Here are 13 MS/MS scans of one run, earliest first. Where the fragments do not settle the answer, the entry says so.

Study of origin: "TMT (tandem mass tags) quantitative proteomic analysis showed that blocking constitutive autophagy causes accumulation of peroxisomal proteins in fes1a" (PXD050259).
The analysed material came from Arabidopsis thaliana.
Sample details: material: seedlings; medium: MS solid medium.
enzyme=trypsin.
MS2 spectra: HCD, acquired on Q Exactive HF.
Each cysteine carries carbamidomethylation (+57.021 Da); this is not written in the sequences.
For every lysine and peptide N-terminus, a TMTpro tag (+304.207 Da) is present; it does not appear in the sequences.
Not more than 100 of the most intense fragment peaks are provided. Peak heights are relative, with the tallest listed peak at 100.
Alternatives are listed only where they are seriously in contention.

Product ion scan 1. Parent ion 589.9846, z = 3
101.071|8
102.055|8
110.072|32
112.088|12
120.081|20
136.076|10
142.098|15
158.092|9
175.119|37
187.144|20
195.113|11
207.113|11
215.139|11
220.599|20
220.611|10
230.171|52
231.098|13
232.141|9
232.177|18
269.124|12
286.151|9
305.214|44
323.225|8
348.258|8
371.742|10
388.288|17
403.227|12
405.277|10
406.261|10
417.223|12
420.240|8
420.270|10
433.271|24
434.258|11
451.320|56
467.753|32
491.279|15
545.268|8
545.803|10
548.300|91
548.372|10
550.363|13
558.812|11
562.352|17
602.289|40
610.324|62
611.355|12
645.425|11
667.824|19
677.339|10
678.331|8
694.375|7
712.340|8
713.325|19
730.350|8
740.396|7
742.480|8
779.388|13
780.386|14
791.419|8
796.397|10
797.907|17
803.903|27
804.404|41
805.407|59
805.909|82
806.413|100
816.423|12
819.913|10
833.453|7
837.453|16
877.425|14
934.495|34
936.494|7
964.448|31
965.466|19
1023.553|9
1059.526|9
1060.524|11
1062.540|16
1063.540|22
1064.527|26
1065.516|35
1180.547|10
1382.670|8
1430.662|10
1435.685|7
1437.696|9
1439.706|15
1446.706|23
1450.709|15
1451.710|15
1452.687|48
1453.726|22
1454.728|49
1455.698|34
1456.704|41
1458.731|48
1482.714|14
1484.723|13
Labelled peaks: b2 = 548.300, y7^2 = 610.324, y1 = 451.320, tag ion = 305.214, y5 = 934.495, y5^2 = 467.753, b1 = 433.271, y4 = 837.453, b4^2 = 417.223, y2 = 611.355, b4-NH3 = 816.423, immonium R-NH3 = 112.088, b3 = 677.339, a1 = 405.277, y6^2 = 545.803, immonium E = 102.055, immonium Q = 101.071, b4 = 833.453, y3 = 740.396
Rank 1: QDERPPECK picked at isotope +1
Probability correct: 0.99
Also possible: none close
Monoisotopic mass: 1765.9278 Da
Bond coverage: 8 of 8

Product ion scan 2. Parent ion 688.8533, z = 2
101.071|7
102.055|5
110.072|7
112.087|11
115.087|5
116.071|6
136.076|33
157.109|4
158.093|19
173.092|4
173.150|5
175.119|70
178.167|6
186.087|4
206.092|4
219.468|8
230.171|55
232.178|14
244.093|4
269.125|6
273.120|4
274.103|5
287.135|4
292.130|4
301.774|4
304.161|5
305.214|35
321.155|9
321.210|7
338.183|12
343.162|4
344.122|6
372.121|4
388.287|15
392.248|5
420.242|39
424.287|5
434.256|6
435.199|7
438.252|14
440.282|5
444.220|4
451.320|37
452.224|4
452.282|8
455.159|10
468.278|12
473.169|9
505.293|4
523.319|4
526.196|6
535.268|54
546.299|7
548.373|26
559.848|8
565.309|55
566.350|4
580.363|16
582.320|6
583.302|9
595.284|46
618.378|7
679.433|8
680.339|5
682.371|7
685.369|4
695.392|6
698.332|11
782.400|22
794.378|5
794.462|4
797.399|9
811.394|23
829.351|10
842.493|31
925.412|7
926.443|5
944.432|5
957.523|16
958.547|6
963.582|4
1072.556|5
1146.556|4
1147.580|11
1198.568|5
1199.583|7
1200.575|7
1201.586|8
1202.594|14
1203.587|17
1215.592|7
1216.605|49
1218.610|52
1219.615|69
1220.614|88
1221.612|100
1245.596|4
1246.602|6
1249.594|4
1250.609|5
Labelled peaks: y1 = 175.119, y4 = 565.309, tag ion = 305.214, immonium Y = 136.076, b4 = 811.394, y1-NH3 = 158.093, b7 M+2 = 1203.587, b7 M+1 = 1202.594, b1 = 468.278, y2 = 338.183, immonium R-NH3 = 112.087, y2-NH3 = 321.155, b7 = 1201.586, y3-NH3 = 435.199, b2 = 582.320, y5 = 680.339, y6 = 794.378, a1 = 440.282, y1-H2O = 157.109, y3 = 452.224
Rank 1: YNNDLNYR picked at isotope +1
Probability correct: 0.99
Also possible: none close
Monoisotopic mass: 1374.6853 Da
Bond coverage: 7 of 7

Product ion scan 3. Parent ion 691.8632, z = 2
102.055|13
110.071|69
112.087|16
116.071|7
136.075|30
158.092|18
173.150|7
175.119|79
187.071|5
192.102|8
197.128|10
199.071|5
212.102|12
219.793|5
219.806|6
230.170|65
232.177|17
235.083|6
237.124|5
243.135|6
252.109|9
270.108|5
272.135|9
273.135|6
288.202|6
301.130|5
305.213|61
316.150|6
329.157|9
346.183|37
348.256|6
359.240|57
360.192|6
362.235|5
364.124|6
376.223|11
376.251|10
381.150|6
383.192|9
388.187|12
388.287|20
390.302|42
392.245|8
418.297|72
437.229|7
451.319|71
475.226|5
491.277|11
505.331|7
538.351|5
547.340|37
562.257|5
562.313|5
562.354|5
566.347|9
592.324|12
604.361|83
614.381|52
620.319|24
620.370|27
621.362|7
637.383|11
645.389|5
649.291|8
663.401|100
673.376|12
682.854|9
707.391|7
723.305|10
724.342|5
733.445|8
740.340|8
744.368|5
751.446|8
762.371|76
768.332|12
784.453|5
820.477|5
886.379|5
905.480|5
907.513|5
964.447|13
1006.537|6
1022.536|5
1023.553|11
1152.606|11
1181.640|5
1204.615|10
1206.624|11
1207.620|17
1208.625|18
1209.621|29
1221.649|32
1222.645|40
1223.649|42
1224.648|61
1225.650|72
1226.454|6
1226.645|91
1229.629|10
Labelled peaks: y1 = 175.119, y7 = 762.371, b1 = 418.297, tag ion = 305.213, a1 = 390.302, y3 = 346.183, b9 M+1 = 1208.625, y1-NH3 = 158.092, b9 = 1207.620, immonium R-NH3 = 112.087, immonium E = 102.055, y9 = 964.447, y3-NH3 = 329.157, parent-NH3^2 = 682.854, y2-NH3 = 272.135, y6 = 649.291, b4 = 733.445, b2 = 505.331, internal SDL = 316.150, b6 = 907.513, y7-H2O = 744.368, y4 = 475.226, y5 = 562.257, b5 = 820.477
Rank 1: LSDLSSEGNR picked at isotope +1
Probability correct: 0.99
Also possible: none close
Monoisotopic mass: 1380.7170 Da
Bond coverage: 8 of 9

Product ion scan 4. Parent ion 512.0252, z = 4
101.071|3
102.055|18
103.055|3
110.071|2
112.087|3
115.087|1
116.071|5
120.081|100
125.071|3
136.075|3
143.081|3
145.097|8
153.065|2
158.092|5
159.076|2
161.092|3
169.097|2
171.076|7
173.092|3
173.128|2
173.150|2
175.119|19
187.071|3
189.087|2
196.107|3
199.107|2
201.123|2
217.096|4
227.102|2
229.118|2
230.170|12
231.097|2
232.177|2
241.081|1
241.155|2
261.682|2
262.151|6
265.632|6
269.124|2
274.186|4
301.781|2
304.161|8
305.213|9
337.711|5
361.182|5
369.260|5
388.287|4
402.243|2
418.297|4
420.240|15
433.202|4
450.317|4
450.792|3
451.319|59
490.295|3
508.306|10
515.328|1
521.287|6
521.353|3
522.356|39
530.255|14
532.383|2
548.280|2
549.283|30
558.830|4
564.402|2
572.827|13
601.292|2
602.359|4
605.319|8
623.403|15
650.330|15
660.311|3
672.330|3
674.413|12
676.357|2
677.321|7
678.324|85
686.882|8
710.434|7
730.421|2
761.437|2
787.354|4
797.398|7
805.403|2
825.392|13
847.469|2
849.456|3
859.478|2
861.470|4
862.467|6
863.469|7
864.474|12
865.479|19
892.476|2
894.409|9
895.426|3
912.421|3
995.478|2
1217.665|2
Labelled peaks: y1 = 175.119, immonium E = 102.055, y4 = 530.255, b4^2 = 572.827, b3^2 = 508.306, tag ion = 305.213, y2 = 304.161, b6^2 = 686.882, y4^2 = 265.632, b1^2 = 369.260, y1-NH3 = 158.092, y7 = 787.354, y3 = 433.202, immonium Y = 136.075, y6 = 672.330, b2^2 = 450.792, immonium R-NH3 = 112.087, y5 = 601.292
Rank 1: KYDEIDAAPEER picked at isotope +1
Probability correct: 0.90
Also possible: none close
Monoisotopic mass: 2043.0770 Da
Bond coverage: 11 of 11

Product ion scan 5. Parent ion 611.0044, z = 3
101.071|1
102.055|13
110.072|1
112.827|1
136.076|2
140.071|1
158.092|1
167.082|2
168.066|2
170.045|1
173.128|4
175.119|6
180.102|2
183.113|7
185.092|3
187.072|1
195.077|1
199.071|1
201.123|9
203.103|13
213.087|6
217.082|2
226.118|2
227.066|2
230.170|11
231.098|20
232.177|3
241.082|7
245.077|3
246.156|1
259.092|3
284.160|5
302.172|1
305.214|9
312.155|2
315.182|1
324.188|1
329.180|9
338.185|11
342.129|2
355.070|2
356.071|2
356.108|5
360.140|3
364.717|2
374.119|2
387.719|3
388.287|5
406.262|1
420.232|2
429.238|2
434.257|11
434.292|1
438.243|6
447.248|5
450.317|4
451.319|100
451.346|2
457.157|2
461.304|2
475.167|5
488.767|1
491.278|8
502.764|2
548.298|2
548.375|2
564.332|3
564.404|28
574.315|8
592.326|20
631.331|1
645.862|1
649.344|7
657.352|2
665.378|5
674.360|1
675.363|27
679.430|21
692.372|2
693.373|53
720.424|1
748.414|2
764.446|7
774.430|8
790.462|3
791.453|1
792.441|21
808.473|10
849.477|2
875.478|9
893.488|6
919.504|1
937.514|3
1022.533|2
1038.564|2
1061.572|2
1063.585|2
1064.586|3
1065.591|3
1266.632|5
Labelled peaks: y1 = 451.319, b4 = 693.373, y2 = 564.404, b4-H2O = 675.363, b5 = 792.441, y3 = 679.430, b3 = 592.326, internal TE = 231.098, internal TT = 203.103, immonium E = 102.055, b1 = 434.257, y4 = 808.473, b6-H2O = 875.478, tag ion = 305.214, internal TV = 201.123, b3-H2O = 574.315, b5-H2O = 774.430, b2 = 491.278, internal EE-H2O = 241.082, internal TV-H2O = 183.113, a5 = 764.446, b6 = 893.488, internal TE-H2O = 213.087, y9^3 = 447.248, internal TTV-H2O = 284.160, internal EED-H2O = 356.108, internal TEED = 475.167, a4 = 665.378, internal TV-CO = 173.128, internal ED = 245.077, y4-H2O = 790.462, a3 = 564.332, internal TEE = 360.140, y5 = 937.514, internal TT-H2O = 185.092, internal EE = 259.092, b7 = 1022.533, internal EED = 374.119, y6 = 1038.564, internal ED-H2O = 227.066, internal ED-CO = 217.082, internal TEE-H2O = 342.129, internal TTV = 302.172, y5-H2O = 919.504, y4-NH3 = 791.453, a1 = 406.262, y1-NH3 = 434.292
Rank 1: EGTTVTEEDIK picked at isotope +1
Probability correct: 0.99
Also possible: none close
Monoisotopic mass: 1828.9915 Da
Bond coverage: 10 of 10

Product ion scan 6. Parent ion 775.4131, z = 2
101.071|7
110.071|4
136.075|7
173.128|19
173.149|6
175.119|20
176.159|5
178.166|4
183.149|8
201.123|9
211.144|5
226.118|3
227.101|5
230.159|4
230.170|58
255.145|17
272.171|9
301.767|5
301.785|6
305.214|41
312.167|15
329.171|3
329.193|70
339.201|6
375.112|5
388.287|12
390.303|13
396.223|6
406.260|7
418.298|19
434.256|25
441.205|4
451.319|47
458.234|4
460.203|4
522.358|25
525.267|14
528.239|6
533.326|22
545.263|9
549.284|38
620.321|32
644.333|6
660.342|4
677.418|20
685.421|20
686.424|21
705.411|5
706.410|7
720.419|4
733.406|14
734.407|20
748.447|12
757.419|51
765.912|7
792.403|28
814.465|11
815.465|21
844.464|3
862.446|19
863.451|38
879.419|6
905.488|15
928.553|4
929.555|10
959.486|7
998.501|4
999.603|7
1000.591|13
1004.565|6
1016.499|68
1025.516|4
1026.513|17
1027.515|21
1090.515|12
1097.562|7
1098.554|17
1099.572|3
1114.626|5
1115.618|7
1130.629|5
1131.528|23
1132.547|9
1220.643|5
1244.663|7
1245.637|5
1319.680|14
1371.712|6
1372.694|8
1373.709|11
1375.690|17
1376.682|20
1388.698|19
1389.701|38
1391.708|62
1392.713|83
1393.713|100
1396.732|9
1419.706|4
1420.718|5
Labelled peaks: y3 = 329.193, y10 = 1016.499, y7 = 757.419, tag ion = 305.214, b5 = 792.403, y11 = 1131.528, b2 = 533.326, y1 = 175.119, b1 = 418.298, y2-NH3 = 255.145, y3-NH3 = 312.167, b6 = 905.488, a1 = 390.303, y5 = 545.263, y2 = 272.171, y9 = 959.486, parent-H2O^2 = 765.912, b7 = 1004.565, y5-NH3 = 528.239, y6 = 644.333, b9 = 1220.643, internal DGSD = 375.112, y10-H2O = 998.501, y4 = 458.234, y4-NH3 = 441.205
Rank 1: IDGSDIVSEGPR picked at isotope +1
Probability correct: 0.99
Also possible: none close
Monoisotopic mass: 1547.8116 Da
Bond coverage: 10 of 11

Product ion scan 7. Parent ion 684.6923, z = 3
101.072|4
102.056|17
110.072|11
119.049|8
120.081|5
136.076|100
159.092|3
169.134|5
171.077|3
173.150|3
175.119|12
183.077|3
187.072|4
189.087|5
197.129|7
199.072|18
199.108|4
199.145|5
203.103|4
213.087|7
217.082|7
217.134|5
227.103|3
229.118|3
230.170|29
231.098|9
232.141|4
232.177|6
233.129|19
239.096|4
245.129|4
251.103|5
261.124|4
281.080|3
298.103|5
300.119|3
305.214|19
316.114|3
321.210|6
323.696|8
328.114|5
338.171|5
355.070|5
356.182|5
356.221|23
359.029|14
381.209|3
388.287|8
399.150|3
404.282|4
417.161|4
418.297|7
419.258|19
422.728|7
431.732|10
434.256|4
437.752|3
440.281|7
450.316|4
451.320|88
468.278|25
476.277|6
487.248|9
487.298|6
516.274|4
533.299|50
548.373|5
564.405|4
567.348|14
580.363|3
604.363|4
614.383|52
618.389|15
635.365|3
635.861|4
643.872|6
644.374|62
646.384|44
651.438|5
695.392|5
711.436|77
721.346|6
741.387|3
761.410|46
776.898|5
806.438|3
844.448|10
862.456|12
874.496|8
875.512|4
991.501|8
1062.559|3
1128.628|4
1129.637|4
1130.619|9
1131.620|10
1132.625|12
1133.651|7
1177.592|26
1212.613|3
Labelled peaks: immonium Y = 136.076, y1 = 451.320, y3 = 711.436, y2 = 614.383, b3 = 533.299, b5 = 761.410, b4 = 646.384, y3^2 = 356.221, internal YP-CO = 233.129, tag ion = 305.214, b1 = 419.258, internal DT-H2O = 199.072, immonium E = 102.056, a4 = 618.389, b6 = 862.456, b6-H2O = 844.448, internal TE = 231.098, b7 = 991.501, y4 = 874.496, internal DT = 217.082, internal TE-H2O = 213.087, b2 = 476.277, internal EAD-H2O = 298.103, internal DT-CO = 189.087, internal YP = 261.124, internal DTEA = 417.161, internal AD = 187.072, b3-NH3 = 516.274, internal TE-CO = 203.103, internal EAD = 316.114, y4^2 = 437.752, internal ID = 229.118
Rank 1: NGGIDTEADYPYK picked at isotope +1
Probability correct: 0.99
Also possible: none close
Monoisotopic mass: 2050.0504 Da
Bond coverage: 11 of 12

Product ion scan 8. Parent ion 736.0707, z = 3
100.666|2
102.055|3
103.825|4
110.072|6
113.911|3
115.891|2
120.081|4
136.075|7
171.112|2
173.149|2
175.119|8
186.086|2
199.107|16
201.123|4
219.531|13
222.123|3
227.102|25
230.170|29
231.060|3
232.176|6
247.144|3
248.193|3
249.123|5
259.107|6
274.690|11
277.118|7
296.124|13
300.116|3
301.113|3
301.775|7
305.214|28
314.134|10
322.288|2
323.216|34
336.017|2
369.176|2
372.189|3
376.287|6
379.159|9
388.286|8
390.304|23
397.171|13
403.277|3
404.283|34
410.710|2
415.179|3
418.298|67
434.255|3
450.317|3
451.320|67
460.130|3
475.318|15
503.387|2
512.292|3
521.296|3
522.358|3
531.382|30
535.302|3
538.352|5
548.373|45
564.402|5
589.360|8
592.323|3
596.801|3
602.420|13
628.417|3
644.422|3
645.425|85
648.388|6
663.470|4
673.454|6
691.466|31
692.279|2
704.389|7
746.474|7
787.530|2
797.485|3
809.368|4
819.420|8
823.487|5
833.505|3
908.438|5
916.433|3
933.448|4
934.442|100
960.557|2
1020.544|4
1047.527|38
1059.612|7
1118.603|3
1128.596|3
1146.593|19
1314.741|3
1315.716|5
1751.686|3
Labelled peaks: b6 = 934.442, y3 = 645.425, y1 = 451.320, y2 = 548.373, b7 = 1047.527, y3^2 = 323.216, b1 = 404.283, tag ion = 305.214, internal PE = 227.102, b8 = 1146.593, internal TP = 199.107, b2 = 475.318, internal PES-H2O = 296.124, y2^2 = 274.690, internal PES = 314.134, b5 = 819.420, b3 = 589.360, y4 = 746.474, b4 = 704.389, a1 = 376.287, b6-H2O = 916.433, immonium E = 102.055, y5 = 833.505, internal PEST = 415.179, a8 = 1118.603, internal DD = 231.060, internal AND = 301.113, y7-H2O^2 = 521.296, internal NDDD = 460.130, internal AN = 186.086, internal TP-CO = 171.112
Rank 1: VANDDDIVPESTPPK picked at isotope +1
Probability correct: 0.99
Also possible: none close
Monoisotopic mass: 2204.1822 Da
Bond coverage: 13 of 14

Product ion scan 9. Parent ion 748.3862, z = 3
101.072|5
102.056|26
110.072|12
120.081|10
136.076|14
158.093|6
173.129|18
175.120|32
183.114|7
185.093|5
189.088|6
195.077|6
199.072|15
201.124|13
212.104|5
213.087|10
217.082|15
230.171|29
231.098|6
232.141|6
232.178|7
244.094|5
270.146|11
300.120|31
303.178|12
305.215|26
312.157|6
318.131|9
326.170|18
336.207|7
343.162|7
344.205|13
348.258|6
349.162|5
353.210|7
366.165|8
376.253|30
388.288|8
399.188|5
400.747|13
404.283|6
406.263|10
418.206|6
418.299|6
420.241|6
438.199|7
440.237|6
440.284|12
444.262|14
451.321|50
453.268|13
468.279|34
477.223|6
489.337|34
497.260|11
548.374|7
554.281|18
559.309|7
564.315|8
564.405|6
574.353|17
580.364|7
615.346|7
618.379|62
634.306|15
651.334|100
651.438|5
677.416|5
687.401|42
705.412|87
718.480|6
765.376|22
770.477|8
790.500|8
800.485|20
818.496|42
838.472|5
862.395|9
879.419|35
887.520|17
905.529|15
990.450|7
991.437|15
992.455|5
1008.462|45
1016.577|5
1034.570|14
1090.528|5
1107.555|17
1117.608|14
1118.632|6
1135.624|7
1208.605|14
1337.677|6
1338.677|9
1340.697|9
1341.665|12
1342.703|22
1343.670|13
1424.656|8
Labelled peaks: y6 = 651.334, b4 = 705.412, b3 = 618.379, y9 = 1008.462, b5 = 818.496, b4-H2O = 687.401, y8 = 879.419, b2 = 489.337, y1 = 175.120, internal SET-H2O = 300.120, b1 = 376.253, immonium E = 102.056, tag ion = 305.215, y7 = 765.376, b5-H2O = 800.485, internal SI-CO = 173.129, y6^2 = 326.170, y5 = 554.281, b6-H2O = 887.520, b6 = 905.529, internal ES = 217.082, y6-NH3 = 634.306, internal ES-H2O = 199.072, y9-NH3 = 991.437, b8-H2O = 1117.608, b7 = 1034.570, internal SI = 201.124, y2 = 303.178, immonium H = 110.072, y4 = 497.260, internal ET-H2O = 213.087, y8-NH3 = 862.395, internal SET = 318.131, y13 = 1424.656, a5 = 790.500, internal SI-H2O = 183.114, b8 = 1135.624, internal VEN = 343.162, y9-H2O = 990.450, internal ET = 231.098, y1-NH3 = 158.093, internal PGGHQ = 477.223, a1 = 348.258, internal ES-CO = 189.088, y3 = 440.237, internal NP = 212.104, internal EN = 244.094, internal PGGH = 349.162, immonium Q = 101.072, a4 = 677.416
Rank 1: AIESISETVENNPGGHQR picked at isotope +1
Probability correct: 0.99
Also possible: none close
Monoisotopic mass: 2241.1310 Da
Bond coverage: 17 of 17

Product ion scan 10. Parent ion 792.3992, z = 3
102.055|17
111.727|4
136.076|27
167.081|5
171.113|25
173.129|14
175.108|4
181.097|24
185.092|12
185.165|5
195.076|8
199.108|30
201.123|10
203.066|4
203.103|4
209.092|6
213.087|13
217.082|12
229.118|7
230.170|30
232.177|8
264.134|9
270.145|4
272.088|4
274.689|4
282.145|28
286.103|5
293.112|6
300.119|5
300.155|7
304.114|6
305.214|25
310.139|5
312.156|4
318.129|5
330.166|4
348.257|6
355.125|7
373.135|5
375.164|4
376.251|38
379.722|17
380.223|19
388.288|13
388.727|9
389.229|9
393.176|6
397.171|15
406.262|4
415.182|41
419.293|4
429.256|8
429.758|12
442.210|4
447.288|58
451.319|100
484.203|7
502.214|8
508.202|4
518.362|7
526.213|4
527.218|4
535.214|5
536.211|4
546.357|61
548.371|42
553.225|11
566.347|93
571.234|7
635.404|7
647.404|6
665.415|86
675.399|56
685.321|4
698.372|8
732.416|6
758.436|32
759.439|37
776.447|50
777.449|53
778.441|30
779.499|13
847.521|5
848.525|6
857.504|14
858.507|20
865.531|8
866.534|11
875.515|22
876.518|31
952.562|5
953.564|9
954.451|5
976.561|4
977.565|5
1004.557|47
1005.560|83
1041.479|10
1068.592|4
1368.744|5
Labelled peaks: none made
Rank 1: no peptide assigned

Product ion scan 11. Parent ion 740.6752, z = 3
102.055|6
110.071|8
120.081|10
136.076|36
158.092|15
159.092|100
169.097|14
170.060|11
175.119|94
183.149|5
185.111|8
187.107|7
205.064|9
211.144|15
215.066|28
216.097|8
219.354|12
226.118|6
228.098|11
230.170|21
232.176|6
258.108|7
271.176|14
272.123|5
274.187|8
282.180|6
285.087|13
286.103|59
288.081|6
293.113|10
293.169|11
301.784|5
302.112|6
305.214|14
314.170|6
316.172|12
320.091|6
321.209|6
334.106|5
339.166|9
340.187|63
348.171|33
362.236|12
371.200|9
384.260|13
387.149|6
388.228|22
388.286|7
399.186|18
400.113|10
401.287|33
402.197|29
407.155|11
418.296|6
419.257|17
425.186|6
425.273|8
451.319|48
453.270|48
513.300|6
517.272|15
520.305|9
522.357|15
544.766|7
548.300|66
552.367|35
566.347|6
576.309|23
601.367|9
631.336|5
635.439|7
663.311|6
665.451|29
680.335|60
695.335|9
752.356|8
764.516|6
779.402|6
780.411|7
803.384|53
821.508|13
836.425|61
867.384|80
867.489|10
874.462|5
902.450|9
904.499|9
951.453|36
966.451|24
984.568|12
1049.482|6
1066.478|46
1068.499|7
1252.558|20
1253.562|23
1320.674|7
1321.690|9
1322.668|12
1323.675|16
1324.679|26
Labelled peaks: immonium W = 159.092, y1 = 175.119, b6 = 867.384, b3 = 548.300, y7 = 836.425, y5 = 680.335, b6-CH4SO = 803.384, y9 = 1066.478, immonium Y = 136.076, y8 = 951.453, b7 = 966.451, y10 M+1 = 1253.562, y3 = 388.228, y10 = 1252.558, b2 = 419.257, y1-NH3 = 158.092, y4 = 517.272, tag ion = 305.214, b1 = 362.236, internal YEN = 407.155, internal YE = 293.113, b7-CH4SO = 902.450, a3 = 520.305, internal M(ox)G = 205.064, b4 = 695.335, y3-NH3 = 371.200, y2 = 274.187, b5 = 752.356, y6 M+1 = 780.411, internal DDGV = 387.149, internal WD = 302.112, immonium E = 102.055, y6 = 779.402, internal DDG = 288.081, y5-NH3 = 663.311, internal M(ox)GD = 320.091, internal GEM(ox) = 334.106, internal GDV = 272.123, b4-CH4SO = 631.336
Rank 1: GGEM(ox)GDVWDDGVYENVR picked at isotope +2
Probability correct: 0.99
Also possible: none close
Monoisotopic mass: 2216.9969 Da
Bond coverage: 16 of 16

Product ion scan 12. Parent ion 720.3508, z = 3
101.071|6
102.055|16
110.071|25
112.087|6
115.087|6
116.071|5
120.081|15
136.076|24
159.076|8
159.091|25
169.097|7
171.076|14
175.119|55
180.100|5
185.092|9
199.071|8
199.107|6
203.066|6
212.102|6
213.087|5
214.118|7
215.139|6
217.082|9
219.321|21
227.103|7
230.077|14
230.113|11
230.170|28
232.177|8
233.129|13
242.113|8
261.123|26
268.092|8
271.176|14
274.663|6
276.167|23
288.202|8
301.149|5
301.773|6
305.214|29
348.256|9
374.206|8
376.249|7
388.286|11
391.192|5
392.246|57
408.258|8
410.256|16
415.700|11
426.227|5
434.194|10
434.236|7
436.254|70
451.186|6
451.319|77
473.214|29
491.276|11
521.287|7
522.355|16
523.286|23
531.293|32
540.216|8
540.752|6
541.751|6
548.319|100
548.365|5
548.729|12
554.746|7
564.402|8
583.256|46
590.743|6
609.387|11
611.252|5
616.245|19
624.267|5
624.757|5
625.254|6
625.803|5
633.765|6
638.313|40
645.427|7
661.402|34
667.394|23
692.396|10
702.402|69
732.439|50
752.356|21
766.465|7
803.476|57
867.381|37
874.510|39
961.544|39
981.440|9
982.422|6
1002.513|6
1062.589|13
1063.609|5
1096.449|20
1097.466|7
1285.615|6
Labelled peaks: y4 = 548.319, b1 = 436.254, y7 = 803.476, y1 = 175.119, y6 = 732.439, b3 = 638.313, y8 = 874.510, y9 = 961.544, b5 = 867.381, y5 = 661.402, y4-NH3 = 531.293, tag ion = 305.214, internal PY = 261.123, immonium Y = 136.076, b2 = 523.286, b4 = 752.356, b7 = 1096.449, internal DN = 230.077, y2-NH3 = 271.176, y10 = 1062.589, internal PY-CO = 233.129, internal SAA = 230.113, internal DT = 217.082, y2 = 288.202, internal SA = 159.076, internal IPY = 374.206, a1 = 408.258, internal DT-H2O = 199.071, y3-NH3 = 434.236, internal AAA = 214.118, immonium R-NH3 = 112.087, internal SAA-H2O = 212.102, y4^2 = 274.663, internal SD = 203.066, internal SAAA = 301.149
Rank 1: MSDNDNDTSAAAIPYIR picked at isotope +1
Probability correct: 0.99
Also possible: none close
Monoisotopic mass: 2157.0333 Da
Bond coverage: 14 of 16

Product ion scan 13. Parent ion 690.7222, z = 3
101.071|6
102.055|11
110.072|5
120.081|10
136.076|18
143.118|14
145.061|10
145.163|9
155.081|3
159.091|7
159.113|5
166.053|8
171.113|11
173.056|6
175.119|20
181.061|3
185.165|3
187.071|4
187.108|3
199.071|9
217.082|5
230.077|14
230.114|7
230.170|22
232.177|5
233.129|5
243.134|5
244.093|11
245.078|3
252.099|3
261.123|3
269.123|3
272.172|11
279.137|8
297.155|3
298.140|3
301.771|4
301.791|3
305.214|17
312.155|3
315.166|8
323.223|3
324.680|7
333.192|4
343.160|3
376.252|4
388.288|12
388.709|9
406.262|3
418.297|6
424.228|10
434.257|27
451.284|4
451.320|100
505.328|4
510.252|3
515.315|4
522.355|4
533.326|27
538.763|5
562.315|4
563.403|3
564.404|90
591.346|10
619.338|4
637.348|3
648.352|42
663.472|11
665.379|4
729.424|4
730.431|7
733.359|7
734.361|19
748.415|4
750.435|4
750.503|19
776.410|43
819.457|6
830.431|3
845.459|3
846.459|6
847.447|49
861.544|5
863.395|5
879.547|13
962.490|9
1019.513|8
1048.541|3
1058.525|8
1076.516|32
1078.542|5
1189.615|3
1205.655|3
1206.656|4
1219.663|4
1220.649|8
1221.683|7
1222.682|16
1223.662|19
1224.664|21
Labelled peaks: y1 = 451.320, y2 = 564.404, b5 = 847.447, b4 = 776.410, b3 = 648.352, b8 = 1076.516, b1 = 434.257, b2 = 533.326, y4 = 750.503, tag ion = 305.214, internal GI-CO = 143.118, internal N(deam)GG = 230.077, y5 = 879.547, internal GI = 171.113, immonium E = 102.055, y3 = 663.472, internal DQ = 244.093, internal N(deam)G-CO = 145.061, internal ES-H2O = 199.071, immonium Q = 101.071, a5 = 819.457, internal N(deam)G = 173.056, internal SV-CO = 159.113, internal IE = 243.134, y5-H2O = 861.544, internal ES = 217.082, b2-H2O = 515.315, a4 = 748.415, internal AN(deam) = 187.071, a2 = 505.328, internal VDQ = 343.160, a1 = 406.262, internal SV = 187.108
Rank 1: EVDQAN(deam)GGIESVIK picked at isotope +2
Probability correct: 0.90
Also possible: none close
Monoisotopic mass: 2067.1345 Da
Bond coverage: 11 of 13